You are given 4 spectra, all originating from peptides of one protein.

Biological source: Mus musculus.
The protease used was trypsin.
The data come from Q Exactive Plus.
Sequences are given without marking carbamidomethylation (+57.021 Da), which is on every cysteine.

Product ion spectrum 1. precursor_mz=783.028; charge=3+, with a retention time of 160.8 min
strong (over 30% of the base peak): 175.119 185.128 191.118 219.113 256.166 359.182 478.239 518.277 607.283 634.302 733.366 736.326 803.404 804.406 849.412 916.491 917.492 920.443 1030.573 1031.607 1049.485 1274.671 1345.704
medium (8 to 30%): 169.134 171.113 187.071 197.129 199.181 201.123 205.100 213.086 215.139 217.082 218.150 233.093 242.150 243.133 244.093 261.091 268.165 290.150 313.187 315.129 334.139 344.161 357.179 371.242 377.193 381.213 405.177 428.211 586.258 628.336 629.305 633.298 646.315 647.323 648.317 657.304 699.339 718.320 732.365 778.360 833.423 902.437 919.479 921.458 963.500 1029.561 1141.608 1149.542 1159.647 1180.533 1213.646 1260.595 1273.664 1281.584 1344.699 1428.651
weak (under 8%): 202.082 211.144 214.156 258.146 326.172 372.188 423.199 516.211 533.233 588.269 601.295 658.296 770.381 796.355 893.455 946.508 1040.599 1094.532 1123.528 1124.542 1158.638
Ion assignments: y1 +R = 175.119, y2 +W[Oxidation] = 377.193, y3 +T = 478.239, y4 +E = 607.283, y5 +E = 736.326, y6 +L = 849.412, y7 +A = 920.443, y8 +E = 1049.485, y9 +M = 1180.533, y10 +T = 1281.584, y11 +F = 1428.651, b2 +VA = 171.113, b3 +S = 258.146, b4 +N = 372.188, y2-H2O = 359.182, y5-H2O = 718.320, y7-H2O = 902.437, b10-H2O = 1149.542
Top candidate: VASNPYTWFTMEALEETW[Oxidation]R (90%)

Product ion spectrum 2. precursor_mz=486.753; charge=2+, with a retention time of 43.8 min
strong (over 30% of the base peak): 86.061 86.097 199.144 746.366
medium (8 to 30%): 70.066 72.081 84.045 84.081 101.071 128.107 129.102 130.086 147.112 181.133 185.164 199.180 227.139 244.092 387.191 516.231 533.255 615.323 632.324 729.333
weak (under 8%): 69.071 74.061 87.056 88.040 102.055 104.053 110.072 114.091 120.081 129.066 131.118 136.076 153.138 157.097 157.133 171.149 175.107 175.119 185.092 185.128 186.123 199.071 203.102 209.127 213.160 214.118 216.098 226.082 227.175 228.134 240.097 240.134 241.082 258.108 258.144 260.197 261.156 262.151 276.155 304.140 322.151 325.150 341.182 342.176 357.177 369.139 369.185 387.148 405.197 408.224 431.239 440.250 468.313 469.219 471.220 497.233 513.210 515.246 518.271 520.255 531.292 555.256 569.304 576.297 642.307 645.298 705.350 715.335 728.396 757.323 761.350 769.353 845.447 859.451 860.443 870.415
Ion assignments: y1 +K = 147.112, y2 +E = 276.155, y3 +E = 405.197, y4 +Q = 533.255, y5 +V = 632.324, y6 +N = 746.366, y7 +I = 859.451, b2 +[Acetyl]-AI = 227.139, b3 +N = 341.182, b4 +V = 440.250, y1-H2O = 129.102, y1-NH3 = 130.086, y2-H2O = 258.144, y3-H2O = 387.191, y4-H2O = 515.246, y4-NH3 = 516.231, y6-NH3 = 729.333, b2-H2O = 209.127, a1 = 86.061, a2 = 199.144, NV-CO internal = 186.123, NV internal = 214.118, IN internal = 228.134, QE-H2O internal = 240.097, QE internal = 258.108, NVQ internal = 342.176, VQE internal = 357.177, QEE-H2O internal = 369.139, QEE internal = 387.148, NVQE internal = 471.220, Imm-V = 72.081, Imm-E-H2O = 84.045, Imm-K-NH3 = 84.081, Imm-L/I = 86.097, Imm-N = 87.056, Imm-Q = 101.071, Imm-E = 102.055
Top candidate: [Acetyl]-AINVQEEK (85%); or another sequence or form (15%)

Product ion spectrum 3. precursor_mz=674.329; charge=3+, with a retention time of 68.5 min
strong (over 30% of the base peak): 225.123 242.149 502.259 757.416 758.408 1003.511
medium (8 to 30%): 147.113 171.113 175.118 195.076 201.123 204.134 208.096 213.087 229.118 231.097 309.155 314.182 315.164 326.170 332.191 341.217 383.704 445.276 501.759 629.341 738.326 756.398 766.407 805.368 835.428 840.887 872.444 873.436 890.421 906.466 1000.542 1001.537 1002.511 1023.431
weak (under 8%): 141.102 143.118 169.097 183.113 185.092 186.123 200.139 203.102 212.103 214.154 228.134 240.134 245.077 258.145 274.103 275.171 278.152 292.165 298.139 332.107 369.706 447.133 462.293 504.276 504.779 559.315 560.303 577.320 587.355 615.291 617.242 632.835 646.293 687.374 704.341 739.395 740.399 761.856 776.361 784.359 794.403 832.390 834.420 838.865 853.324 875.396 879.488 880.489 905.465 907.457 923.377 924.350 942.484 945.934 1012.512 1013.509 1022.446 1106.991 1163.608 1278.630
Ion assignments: y1 +K = 147.113, y2 +G = 204.134, y3 +Q = 332.191, y4 +L = 445.276, y5 +N = 559.315, y7 +PT = 757.416, y8 +D = 872.444, y9 +K = 1000.542, y10 +Y = 1163.608, y11 +N[Deamidated] = 1278.630, y12++ +E = 704.341, y13++ +D = 761.856, y14++ +S = 805.368, y15++ +A = 840.887, y16++ +V = 890.421, b2 +LQ = 242.149, b3 +V = 341.217, y2-H2O = 186.123, y3-H2O = 314.182, y3-NH3 = 315.164, y7-NH3 = 740.399, y17-NH3++ = 945.934, b2-NH3 = 225.123, a2 = 214.154, VAS-H2O internal = 240.134, VAS internal = 258.145, ASD internal = 274.103, SDE internal = 332.107, SDEN[Deamidated] internal = 447.133, y9 iso1 = 1001.537
Top candidate: LQVASDEN[Deamidated]YKDPTNLQGK (90%); or LQVASDENYKDPTN[Deamidated]LQGK (5%)

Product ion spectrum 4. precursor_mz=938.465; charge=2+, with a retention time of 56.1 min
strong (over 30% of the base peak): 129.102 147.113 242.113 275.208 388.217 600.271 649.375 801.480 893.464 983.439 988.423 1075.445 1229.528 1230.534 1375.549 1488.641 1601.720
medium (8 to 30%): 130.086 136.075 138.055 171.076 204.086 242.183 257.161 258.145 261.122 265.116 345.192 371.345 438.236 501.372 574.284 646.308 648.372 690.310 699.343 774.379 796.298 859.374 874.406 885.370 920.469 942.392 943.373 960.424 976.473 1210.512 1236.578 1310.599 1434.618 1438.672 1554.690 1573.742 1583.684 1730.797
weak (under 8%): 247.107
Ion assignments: y1 +K = 147.113, y2 +K = 275.208, y4 +LI = 501.372, y7 +GQD = 801.480, b5 = 600.271, b6 +V = 699.343, b7 +C = 859.374, b8 +T = 960.424, b9 +N[Deamidated] = 1075.445, b12 +GQD = 1375.549, b13 +L = 1488.641, b14 +I = 1601.720, y1-H2O = 129.102, y1-NH3 = 130.086
Top candidate: DRVNDVCTN[Deamidated]GQDLIKK (99%)

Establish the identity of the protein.
Spectrin alpha chain, non-erythrocytic 1 (Sptan1, P16546).